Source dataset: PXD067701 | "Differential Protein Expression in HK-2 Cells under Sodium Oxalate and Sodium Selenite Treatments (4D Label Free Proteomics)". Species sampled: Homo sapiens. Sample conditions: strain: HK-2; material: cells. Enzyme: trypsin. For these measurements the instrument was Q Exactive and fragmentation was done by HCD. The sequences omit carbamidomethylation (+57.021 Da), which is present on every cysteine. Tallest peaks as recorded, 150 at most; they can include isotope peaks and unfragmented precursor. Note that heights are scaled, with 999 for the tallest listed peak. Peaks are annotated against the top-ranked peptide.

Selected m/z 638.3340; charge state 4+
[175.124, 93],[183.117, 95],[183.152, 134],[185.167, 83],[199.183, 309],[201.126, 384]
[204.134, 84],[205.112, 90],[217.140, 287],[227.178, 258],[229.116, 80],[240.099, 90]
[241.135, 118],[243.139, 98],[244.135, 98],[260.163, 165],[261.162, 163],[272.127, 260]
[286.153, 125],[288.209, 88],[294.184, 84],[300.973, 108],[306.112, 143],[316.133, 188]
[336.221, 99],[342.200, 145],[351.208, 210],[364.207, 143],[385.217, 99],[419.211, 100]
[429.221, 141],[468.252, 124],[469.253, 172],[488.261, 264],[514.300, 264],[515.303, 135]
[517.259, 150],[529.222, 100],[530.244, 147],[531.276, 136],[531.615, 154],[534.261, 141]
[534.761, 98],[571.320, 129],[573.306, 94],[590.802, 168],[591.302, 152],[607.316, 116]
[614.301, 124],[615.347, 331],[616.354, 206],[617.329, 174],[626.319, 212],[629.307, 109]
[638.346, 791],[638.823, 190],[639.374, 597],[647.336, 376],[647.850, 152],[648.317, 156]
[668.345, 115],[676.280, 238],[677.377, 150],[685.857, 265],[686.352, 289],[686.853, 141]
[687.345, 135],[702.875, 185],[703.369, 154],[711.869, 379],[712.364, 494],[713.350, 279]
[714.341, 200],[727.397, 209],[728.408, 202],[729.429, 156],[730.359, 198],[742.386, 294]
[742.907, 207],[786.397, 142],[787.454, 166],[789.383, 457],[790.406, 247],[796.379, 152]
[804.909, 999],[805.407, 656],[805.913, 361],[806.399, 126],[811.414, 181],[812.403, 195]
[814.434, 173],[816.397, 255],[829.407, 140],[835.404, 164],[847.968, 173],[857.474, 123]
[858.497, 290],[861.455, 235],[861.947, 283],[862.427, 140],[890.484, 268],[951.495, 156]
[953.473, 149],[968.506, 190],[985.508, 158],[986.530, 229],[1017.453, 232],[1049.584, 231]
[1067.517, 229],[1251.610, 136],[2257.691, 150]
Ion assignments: 183.117 [b2-H2O], 201.126 [b2], 204.134 [y2], 286.153 [internal GGK(carb)], 351.208 [y3], 468.252 [b5-H2O], 469.253 [b5-NH3], 488.261 [y4], 534.261 [y9++], 534.761 [y9++ iso1], 590.802 [y10++], 591.302 [y10++ iso1], 629.307 [b11++], 647.336 [y11++], 685.857 [b12++], 702.875 [y12-H2O++], 711.869 [y12++], 730.359 [b7], 742.386 [b13++], 790.406 [b14-H2O++], 796.379 [y13-NH3++], 804.909 [y13++], 805.407 [y13++ iso1], 805.913 [y13++ iso2], 811.414 [b8-H2O], 812.403 [b8-NH3], 816.397 [y7], 829.407 [b8], 861.455 [y14++], 953.473 [y8], 968.506 [y16++], 1067.517 [y9]
ID: TVGGK(carb)EDVIWELLNHAQEHFGK
Assignment confidence: probable
Close rivals: nothing close
Elemental formula: C114H172N32O35; Monoisotopic mass: 2549.2663 Da; Mass error: +15.9 ppm; Matched intensity: 35%; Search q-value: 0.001; From protein: Serotransferrin (TF, Q29443); Order not shown by the fragments: T1-V2, G3-E6, A16-E18, G21-K22